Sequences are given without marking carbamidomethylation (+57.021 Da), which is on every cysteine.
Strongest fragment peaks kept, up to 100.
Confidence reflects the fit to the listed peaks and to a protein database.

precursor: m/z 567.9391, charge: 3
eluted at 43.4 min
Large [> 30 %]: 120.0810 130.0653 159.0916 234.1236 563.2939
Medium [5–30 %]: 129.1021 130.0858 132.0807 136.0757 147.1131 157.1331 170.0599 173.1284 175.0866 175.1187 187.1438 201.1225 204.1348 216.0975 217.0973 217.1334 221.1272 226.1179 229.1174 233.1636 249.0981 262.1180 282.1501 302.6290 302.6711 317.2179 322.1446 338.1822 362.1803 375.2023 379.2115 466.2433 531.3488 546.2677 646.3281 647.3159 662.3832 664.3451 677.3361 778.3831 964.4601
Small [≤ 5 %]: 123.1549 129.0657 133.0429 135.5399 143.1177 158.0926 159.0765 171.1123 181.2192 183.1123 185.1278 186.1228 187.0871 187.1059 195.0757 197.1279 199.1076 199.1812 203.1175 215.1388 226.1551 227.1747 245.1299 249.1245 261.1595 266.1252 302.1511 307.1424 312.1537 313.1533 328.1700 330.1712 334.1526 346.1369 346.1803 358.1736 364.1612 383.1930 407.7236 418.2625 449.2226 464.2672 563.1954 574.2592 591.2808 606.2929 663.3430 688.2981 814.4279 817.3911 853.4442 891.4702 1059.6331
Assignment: NFLDTFWTNPQYR
Chance of being right: 99%
Modified residues: none
Elemental formula: C80H108N20O22
Calculated monoisotopic mass: 1700.7947 Da
Precursor mass error: +0.4 ppm
Matched intensity: 54%
Cleavages seen: 10 of 12
Protein: Calpain A (EmuJ_000911200, A0A068Y9K5)
Observed mass: 1700.795 Da
Explained peaks: 120.08 F immonium, 136.08 Y immonium, 158.09 y1-NH3, 159.09 W immonium, 175.12 y1, 201.12 int(LD-CO), 216.10 int(TN), 221.13 int(TF-CO), 226.12 int(PQ), 229.12 int(LD), 233.16 int(FL-CO), 234.12 a2, 249.12 int(TF), 261.16 int(FL), 262.12 b2, 282.15 y4++, 334.15 int(FW), 338.18 y2, 358.17 b3-NH3, 375.20 b3, 466.24 y3, 546.27 y4-NH3, 563.29 y4, 591.28 b5, 677.34 y5, 778.38 y6, 964.46 y7

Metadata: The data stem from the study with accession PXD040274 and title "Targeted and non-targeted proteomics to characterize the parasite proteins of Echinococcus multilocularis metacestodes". The sample analysed here came from Echinococcus multilocularis. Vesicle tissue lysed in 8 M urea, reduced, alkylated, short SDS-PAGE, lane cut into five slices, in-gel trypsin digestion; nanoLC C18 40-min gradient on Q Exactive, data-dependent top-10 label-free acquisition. The sample: material: metacestode vesicle tissue; method: nanoLC C18, Q Exactive, data-dependent label-free. Digestion: trypsin. Fragmentation type: HCD.